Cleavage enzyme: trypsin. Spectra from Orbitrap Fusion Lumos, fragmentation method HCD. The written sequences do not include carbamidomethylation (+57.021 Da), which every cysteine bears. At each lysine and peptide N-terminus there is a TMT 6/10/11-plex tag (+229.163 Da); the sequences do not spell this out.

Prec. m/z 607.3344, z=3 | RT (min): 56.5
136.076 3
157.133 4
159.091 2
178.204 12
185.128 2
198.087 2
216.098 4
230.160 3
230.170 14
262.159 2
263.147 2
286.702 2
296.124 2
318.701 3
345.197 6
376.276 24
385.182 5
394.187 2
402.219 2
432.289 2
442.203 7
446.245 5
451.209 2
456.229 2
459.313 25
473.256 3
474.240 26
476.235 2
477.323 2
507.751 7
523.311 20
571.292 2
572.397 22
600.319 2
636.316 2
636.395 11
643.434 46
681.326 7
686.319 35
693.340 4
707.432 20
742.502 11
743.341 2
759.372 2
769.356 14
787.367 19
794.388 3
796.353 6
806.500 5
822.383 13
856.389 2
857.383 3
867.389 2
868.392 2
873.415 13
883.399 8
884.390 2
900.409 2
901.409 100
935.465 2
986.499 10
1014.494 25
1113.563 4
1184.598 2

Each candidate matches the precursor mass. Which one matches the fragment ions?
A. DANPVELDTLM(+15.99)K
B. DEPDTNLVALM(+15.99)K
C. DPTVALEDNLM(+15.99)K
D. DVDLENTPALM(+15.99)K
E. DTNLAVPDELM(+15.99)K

B
b and y ions matched: 7 for A, 16 for B, 7 for C, 9 for D and 8 for E.

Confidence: secure
Assignments: 157.133 -> internal AL-CO; 185.128 -> internal AL; 198.087 -> internal TN-H2O; 216.098 -> internal TN; 230.160 -> y2-CH4SO++; 230.170 -> whole tag; 262.159 -> y2++; 286.702 -> y3-CH4SO++; 318.701 -> y3++; 345.197 -> b1; 376.276 -> y1; 446.245 -> a2; 456.229 -> b2-H2O; 459.313 -> y2-CH4SO; 474.240 -> b2; 523.311 -> y2; 571.292 -> b3; 572.397 -> y3-CH4SO; 636.395 -> y3; 643.434 -> y4-CH4SO; 686.319 -> b4; 707.432 -> y4; 742.502 -> y5-CH4SO; 759.372 -> a5; 769.356 -> b5-H2O; 787.367 -> b5; 806.500 -> y5; 873.415 -> a6; 883.399 -> b6-H2O; 884.390 -> b6-NH3; 901.409 -> b6; 986.499 -> a7; 1014.494 -> b7; 1113.563 -> b8; 1184.598 -> b9